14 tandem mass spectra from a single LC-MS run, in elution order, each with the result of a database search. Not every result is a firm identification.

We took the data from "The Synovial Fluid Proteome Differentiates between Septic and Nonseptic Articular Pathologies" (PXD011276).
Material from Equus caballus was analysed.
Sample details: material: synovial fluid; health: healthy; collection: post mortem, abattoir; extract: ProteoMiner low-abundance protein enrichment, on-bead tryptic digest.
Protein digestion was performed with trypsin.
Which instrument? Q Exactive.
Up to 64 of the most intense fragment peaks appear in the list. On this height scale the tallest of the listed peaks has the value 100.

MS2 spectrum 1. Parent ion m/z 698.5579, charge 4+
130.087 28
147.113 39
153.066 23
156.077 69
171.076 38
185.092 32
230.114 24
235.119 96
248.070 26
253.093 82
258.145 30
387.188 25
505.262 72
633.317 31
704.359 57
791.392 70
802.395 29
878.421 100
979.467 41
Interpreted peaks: y1 147.113; y4 505.262; y5 633.317; y6 704.359; y7 791.392; y8 878.421; y9 979.467; b2 253.093; y1-NH3 130.087; y2-H2O 258.145; y3-NH3 387.188; internal-QT 230.114; internal-SC[+57.0215] 248.070
Assignment: HN[+0.9840]GGKTEHLASC[+57.0215]SEDSTTSSAQTQEK (90%)
Share of listed intensity explained: 69%

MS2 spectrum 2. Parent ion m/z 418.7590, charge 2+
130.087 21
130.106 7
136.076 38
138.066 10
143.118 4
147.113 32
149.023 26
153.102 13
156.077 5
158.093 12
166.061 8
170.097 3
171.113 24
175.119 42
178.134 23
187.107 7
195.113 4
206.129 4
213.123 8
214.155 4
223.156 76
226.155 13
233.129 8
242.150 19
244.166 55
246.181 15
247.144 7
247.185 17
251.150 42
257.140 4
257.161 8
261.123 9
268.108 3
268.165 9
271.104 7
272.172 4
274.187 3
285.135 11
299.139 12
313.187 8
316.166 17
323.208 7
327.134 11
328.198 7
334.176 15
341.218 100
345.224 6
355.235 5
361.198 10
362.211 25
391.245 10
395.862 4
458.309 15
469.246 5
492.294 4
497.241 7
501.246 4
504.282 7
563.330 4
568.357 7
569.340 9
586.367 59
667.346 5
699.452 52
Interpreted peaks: y1 175.119; y3 345.224; y5 586.367; y6 699.452; b2 251.150; b4 492.294; y1-NH3 158.093; y3-NH3 328.198; y5-NH3 569.340; a2 223.156; internal-LP[+15.9949]K 355.235
Assignment: HLP[+15.9949]KLGR (50%)

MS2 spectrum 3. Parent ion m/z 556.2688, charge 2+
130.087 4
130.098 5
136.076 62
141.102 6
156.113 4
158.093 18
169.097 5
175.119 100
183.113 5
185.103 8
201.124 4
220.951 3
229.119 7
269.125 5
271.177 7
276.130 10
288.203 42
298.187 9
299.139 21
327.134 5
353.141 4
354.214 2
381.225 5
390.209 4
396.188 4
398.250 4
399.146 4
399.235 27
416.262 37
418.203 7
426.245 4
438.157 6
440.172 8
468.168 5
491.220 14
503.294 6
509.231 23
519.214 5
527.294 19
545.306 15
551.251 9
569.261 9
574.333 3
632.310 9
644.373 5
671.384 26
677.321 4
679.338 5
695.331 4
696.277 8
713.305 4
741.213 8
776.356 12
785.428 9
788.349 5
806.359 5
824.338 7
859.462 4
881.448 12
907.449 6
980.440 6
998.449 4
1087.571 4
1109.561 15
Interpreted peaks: y1 175.119; y2 288.203; y3 416.262; y4 545.306; y5 644.373; y7 859.462; y8 998.449; b4 468.168; b6 696.277; b7 824.338; y1-NH3 158.093; y2-NH3 271.177; y3-H2O 398.250; y3-NH3 399.235; y4-H2O 527.294; y8-H2O 980.440; y8-NH3^2+ 491.220; a3 353.141; a4 440.172; internal-VE-CO 201.124; internal-VE 229.119
Assignment: IDQSVEQLR with an aluminium ion in place of three protons (+23.958 Da) (unlocalised) (90%)

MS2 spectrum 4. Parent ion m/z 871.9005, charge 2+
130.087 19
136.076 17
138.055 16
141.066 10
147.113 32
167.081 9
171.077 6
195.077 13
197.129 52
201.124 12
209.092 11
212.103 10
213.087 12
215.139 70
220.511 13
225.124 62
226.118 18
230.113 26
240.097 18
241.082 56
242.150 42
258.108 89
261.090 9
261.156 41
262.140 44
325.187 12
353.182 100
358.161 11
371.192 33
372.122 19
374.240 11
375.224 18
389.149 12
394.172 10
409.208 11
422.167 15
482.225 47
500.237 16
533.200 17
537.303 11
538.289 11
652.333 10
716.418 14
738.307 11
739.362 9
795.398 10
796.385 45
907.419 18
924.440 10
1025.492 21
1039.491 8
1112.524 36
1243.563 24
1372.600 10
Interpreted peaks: y1 147.113; y2 262.140; y3 375.224; y4 538.289; y5 652.333; y6 739.362; y7 796.385; y8 924.440; y9 1025.492; y10 1112.524; y11 1243.563; y12 1372.600; b3 371.192; b4 500.237; y1-NH3 130.087; y8-NH3 907.419; b2-H2O 225.124; b3-H2O 353.182; b4-H2O 482.225; a2 215.139; internal-TQ-H2O 212.103; internal-TQ 230.113; internal-QE-H2O 240.097; internal-LQ 242.150; internal-QE 258.108; internal-EM 261.090; internal-QEM 389.149; internal-GSNY 422.167; immonium Y 136.076
Assignment: ELQEMSTQGSNYIN[+0.9840]K (70%); or ELQEMSTQGSN[+0.9840]YINK (20%)
Localization is not certain.

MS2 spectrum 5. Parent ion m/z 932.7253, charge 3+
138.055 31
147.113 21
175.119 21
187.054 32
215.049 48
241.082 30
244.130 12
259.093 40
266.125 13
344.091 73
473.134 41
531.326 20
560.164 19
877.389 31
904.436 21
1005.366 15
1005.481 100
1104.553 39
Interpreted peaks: y1 147.113; y4 531.326; y7 904.436; y8 1005.481; y9 1104.553; b2 215.049; b3 344.091; b4 473.134; b5 560.164; y2-H2O 244.130; a2 187.054; internal-EE-H2O 241.082; internal-EE 259.093; internal-HQ 266.125
Assignment: C[+39.9949]AEESC[+57.0215]FMHQADDKVTEEDRLDK (40%)

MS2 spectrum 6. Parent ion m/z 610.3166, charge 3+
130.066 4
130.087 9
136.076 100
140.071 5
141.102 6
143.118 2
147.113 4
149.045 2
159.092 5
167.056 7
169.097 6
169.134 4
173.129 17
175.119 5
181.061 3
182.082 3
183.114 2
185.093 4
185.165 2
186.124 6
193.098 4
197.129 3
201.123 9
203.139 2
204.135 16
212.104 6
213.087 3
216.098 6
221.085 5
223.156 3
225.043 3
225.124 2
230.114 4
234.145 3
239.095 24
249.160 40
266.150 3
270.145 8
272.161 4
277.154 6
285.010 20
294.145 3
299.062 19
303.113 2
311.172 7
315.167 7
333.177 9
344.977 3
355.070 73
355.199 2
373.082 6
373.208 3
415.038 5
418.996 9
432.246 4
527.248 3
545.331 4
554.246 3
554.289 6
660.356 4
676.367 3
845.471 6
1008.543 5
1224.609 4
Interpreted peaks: y1 147.113; y2 333.177; y3 432.246; y4 545.331; y5 660.356; y7 845.471; y8 1008.543; y10 1224.609; b2 277.154; y1-NH3 130.087; y2-H2O 315.167; a2 249.160; immonium Y 136.076
Assignment: YLQTVTDYGKDLVE[+57.0215]K (50%); or YLQTVTDYGKDLVEK[+57.0215] (25%)
Localization is not certain.

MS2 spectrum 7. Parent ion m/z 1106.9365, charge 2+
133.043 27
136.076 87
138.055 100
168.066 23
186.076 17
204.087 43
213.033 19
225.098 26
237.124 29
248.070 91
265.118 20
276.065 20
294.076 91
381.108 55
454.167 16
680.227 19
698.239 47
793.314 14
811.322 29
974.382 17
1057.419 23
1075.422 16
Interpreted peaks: y2 294.076; y3 381.108; b2 225.098; b5 454.167; b7 698.239; b8 811.322; b9 974.382; y2-H2O 276.065; b7-H2O 680.227; b8-H2O 793.314; b10-H2O 1057.419; internal-YT-CO 237.124; internal-SC[+57.0215] 248.070; internal-YT 265.118; immonium C(cam) 133.043; immonium Y 136.076
Assignment: HSGGDEDIYTYGSSVTYSC[+57.0215]D (90%)
Share of listed intensity explained: 74%
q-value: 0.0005

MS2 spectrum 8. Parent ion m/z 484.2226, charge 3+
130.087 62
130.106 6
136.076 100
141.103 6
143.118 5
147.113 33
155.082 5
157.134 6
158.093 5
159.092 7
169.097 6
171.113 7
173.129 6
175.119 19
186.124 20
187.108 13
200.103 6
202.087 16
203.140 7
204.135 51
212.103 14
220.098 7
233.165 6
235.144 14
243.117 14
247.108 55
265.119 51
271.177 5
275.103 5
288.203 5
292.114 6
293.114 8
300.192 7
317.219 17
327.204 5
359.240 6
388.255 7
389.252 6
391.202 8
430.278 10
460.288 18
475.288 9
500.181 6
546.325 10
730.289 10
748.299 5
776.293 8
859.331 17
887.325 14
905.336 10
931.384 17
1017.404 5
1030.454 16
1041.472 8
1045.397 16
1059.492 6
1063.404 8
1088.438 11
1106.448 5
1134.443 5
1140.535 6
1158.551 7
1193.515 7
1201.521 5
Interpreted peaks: y1 147.113; y2 204.135; y3 317.219; y4 388.255; y5 475.288; y6 546.325; y11 1158.551; b2 293.114; b7 905.336; b9 1063.404; b10 1134.443; y1-NH3 130.087; y2-H2O 186.124; y2-NH3 187.108; y3-NH3 300.192; y10-H2O 1041.472; y11-H2O 1140.535; b2-H2O 275.103; b7-H2O 887.325; b9-H2O 1045.397; a2 265.119; a10 1106.448; internal-VA-CO 143.118; internal-VA 171.113; internal-AQ 200.103; immonium Y 136.076
Assignment: EYVAQFEASALGK plus a calcium ion in place of two protons (+37.947 Da), site not determined (90%)

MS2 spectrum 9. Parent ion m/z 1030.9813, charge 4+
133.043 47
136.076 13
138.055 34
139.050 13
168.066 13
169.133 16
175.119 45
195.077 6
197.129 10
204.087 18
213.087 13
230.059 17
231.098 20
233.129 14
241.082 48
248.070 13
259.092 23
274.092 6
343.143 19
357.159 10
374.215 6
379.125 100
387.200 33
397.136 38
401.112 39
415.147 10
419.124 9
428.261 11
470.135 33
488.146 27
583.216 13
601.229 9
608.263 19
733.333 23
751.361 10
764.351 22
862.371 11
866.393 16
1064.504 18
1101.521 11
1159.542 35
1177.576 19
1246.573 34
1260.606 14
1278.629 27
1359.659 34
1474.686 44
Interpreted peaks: y1 175.119; y3 387.200; y6 733.333; y7 862.371; y10 1159.542; y11 1246.573; y12 1359.659; y13 1474.686; y19^2+ 1064.504; b2 259.092; b3 419.124; b2-H2O 241.082; b3-H2O 401.112; b4-H2O 488.146; b5-H2O 601.229; a2 231.098; internal-PV-CO 169.133; internal-PV 197.129; internal-PD 213.087; internal-C[+57.0215]S-H2O 230.059; internal-C[+57.0215]S 248.070; internal-PVC[+57.0215] 357.159; internal-PVC[+57.0215]GGH 608.263; immonium C(cam) 133.043; immonium Y 136.076
Assignment: EEC[+57.0215]SIPVC[+57.0215]GGHGVTAQLTPYSSSTKN[+0.9840]LSPSLESC[+57.0215]VPDR (85%)
Share of listed intensity explained: 57%

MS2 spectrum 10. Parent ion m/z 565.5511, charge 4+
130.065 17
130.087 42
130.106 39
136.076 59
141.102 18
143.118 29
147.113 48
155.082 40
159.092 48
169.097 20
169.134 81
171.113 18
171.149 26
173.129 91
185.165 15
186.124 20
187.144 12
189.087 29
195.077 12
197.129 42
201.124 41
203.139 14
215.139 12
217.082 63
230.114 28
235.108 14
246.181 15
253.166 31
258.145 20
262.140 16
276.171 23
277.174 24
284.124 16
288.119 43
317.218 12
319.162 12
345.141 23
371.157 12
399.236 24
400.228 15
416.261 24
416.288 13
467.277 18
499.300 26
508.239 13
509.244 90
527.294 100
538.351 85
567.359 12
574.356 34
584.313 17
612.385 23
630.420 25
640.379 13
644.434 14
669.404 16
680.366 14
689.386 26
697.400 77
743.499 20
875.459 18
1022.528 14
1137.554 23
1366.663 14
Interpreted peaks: y1 147.113; y4 574.356; y5 689.386; y6 875.459; y7 1022.528; y8 1137.554; y10 1366.663; b3 399.236; b4 527.294; b5 640.379; b6 697.400; y1-NH3 130.087; y2-H2O 258.145; b2-NH3 253.166; a4 499.300; a5 612.385; a6 669.404; internal-TQD 345.141; immonium W 159.092
Assignment: LREQLGPVTQDFWDK[+57.0215]LEK (65%)

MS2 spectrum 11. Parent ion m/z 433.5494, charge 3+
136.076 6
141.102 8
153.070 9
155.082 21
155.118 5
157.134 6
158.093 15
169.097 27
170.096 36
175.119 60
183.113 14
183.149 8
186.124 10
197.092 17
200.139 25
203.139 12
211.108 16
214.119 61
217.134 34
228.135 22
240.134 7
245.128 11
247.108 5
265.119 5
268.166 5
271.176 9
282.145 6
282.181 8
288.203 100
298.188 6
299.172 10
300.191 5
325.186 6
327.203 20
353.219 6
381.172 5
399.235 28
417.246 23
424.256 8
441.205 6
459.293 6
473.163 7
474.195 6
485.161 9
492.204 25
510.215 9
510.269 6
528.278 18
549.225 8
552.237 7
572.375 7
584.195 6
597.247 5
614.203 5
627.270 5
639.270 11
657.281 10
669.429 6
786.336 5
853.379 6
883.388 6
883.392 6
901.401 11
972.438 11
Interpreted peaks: y1 175.119; y2 288.203; y3 417.246; y5 657.281; y7 901.401; y8 972.438; b2 214.119; b3 327.203; y1-NH3 158.093; y2-NH3 271.176; y3-H2O 399.235; y4-H2O 552.237; y5-H2O 639.270; y6-H2O 786.336; y7-H2O 883.388; b2-NH3 197.092; a2 186.124; internal-AP-CO 141.102; internal-AP 169.097; internal-NL-CO 200.139; internal-PF-CO 217.134; internal-NL 228.135; internal-PF 245.128; internal-LAP 282.181; internal-NLA 299.172; internal-PFSE[+23.9581] 485.161; internal-PFSE[+23.9581]E 614.203
Assignment: VNLAPFSEELR + an aluminium ion in place of three protons (+23.958 Da) (site open) (90%)

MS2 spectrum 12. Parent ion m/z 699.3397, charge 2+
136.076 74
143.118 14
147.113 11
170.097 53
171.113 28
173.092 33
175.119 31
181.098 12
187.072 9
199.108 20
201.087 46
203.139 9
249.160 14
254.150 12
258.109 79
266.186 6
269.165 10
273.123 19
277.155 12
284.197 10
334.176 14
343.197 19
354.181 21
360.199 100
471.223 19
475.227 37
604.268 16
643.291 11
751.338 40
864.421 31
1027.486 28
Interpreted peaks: y1 175.119; y3 360.199; y4 475.227; y5 604.268; y6 751.338; y7 864.421; y8 1027.486; b2 201.087; b3 258.109; a2 173.092; internal-GL-CO 143.118; internal-GL 171.113; internal-EG 187.072; internal-LY-CO 249.160; internal-LY 277.155; internal-GLY 334.176; immonium Y 136.076
Assignment: AEGLYLFEN[+0.9840]GQR (98%)
Share of listed intensity explained: 72%
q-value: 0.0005

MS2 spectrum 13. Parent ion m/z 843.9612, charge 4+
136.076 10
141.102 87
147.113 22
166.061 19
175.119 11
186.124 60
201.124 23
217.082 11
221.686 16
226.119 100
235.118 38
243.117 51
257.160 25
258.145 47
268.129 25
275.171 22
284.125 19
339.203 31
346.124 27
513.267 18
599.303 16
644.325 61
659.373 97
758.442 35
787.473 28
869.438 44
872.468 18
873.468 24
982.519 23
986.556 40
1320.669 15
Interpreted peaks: y1 147.113; y2 275.171; y6 659.373; y7 758.442; y8 873.468; y9 986.556; b1 186.124; b5 644.325; b7 869.438; b8 982.519; b23^3+ 872.468; y2-H2O 257.160; y2-NH3 258.145; internal-VT 201.124; internal-TD 217.082; internal-PQ 226.119; internal-PH 235.118; internal-GPE 284.125; internal-LPQ 339.203; internal-TDE 346.124; internal-PSTVQ 513.267
Assignment: [+57.0215]-KTDELPQLVTLPHPNLHGPEILDVPSTVQK (35%)

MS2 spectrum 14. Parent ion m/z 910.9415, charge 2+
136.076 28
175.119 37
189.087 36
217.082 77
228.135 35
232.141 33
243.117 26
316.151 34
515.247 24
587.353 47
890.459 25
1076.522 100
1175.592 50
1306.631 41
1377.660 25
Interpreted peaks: y1 175.119; y2 232.141; y5 587.353; y8 890.459; y10 1076.522; y11 1175.592; y12 1306.631; y13 1377.660; b2 217.082; b3 316.151; b5 515.247; a2 189.087; internal-VQ 228.135
Assignment: SEVQAMVGQ[+0.9840]STDELLGR (98%)
Share of listed intensity explained: 91%
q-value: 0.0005